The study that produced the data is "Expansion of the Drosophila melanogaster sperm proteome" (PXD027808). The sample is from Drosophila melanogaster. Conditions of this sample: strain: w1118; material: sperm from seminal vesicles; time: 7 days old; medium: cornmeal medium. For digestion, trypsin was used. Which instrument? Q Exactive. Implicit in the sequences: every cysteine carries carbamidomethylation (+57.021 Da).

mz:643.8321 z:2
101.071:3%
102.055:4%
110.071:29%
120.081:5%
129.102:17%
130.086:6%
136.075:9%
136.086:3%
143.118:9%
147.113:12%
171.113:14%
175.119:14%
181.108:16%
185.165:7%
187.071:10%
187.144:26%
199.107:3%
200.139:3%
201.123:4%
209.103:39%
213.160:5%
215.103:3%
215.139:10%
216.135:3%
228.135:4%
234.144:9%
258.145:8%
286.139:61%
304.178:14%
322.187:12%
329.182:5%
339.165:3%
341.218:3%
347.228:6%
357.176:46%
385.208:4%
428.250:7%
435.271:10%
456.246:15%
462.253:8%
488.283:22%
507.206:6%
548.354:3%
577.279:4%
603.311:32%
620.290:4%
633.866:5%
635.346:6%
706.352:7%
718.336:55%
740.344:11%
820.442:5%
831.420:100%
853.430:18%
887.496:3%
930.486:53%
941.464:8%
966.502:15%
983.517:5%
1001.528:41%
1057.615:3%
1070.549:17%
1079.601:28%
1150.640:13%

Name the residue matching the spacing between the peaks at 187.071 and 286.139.
The two peaks differ by 99.068; this matches valine (V), residue mass 99.068.

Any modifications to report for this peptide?
No, none.

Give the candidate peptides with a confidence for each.
ADVAVIDDAIER (99%)

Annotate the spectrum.
Imm-E = 102.055, int VA-CO = 143.118, int VA = 171.113, y1 = 175.119, int VI-CO = 185.165, b2 = 187.071, int VI = 213.160, int DV = 215.103, a3 = 258.145, b3 = 286.139, a4 = 329.182, b4-H2O = 339.165, b4 = 357.176, int DVAV = 385.208, a5 = 428.250, b5 = 456.246, y4 = 488.283, y5 = 603.311, y6 = 718.336, y7 = 831.420, y8 = 930.486, y9 = 1001.528